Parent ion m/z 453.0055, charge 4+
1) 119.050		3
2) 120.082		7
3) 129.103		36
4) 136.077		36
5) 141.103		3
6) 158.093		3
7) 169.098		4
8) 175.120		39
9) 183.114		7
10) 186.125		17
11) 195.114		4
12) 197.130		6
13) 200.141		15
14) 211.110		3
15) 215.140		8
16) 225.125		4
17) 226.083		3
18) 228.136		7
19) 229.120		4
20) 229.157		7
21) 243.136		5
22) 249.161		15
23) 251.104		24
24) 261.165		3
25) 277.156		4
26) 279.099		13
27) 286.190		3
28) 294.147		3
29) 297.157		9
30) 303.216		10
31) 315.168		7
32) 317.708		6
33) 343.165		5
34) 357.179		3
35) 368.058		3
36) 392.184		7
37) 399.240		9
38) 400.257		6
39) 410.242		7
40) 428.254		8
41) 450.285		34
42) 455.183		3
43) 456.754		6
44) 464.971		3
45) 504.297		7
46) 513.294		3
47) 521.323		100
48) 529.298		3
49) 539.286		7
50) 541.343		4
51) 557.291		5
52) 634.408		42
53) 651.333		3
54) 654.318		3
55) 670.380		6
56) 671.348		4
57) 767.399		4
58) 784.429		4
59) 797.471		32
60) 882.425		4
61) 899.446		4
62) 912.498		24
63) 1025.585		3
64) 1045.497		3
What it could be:
1. LGKELENLDYLAFKR, firm, 99%
Modified residues: none
Theoretical neutral mass: 1807.9832 Da
Explained intensity: 82%
Protein: Catenin alpha-3 (CTNNA3, Q9UI47)
Residues the ladder does not order: L1-E4
Ions assigned:
ion	m/z
Imm-F	120.08
Imm-Y	136.08
b3-H2O++	141.10
y1-NH3	158.09
y1	175.12
internal-GK	186.13
internal-NL-CO	200.14
internal-EL-CO	215.14
internal-EL-H2O	225.13
internal-NL	228.14
internal-LD	229.12
internal-EL	243.14
internal-YL-CO	249.16
internal-DY-CO	251.10
y4++	261.17
internal-YL	277.16
internal-DY	279.10
y2-NH3	286.19
internal-GKE-H2O	297.16
y2	303.22
internal-GKE	315.17
y5++	317.71
internal-NLD	343.17
internal-LEN	357.18
internal-LDY	392.18
y6++	399.24
a4	400.26
b4-H2O	410.24
b4	428.25
y3	450.29
y7++	456.75
y4-NH3	504.30
y8++	513.29
y4	521.32
b5	541.34
y5	634.41
b6	670.38
b7-NH3	767.40
b7	784.43
y6	797.47
y7	912.50
y8	1025.59

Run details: The analysed material came from Homo sapiens. Protease used: trypsin. Fragmentation | HCD.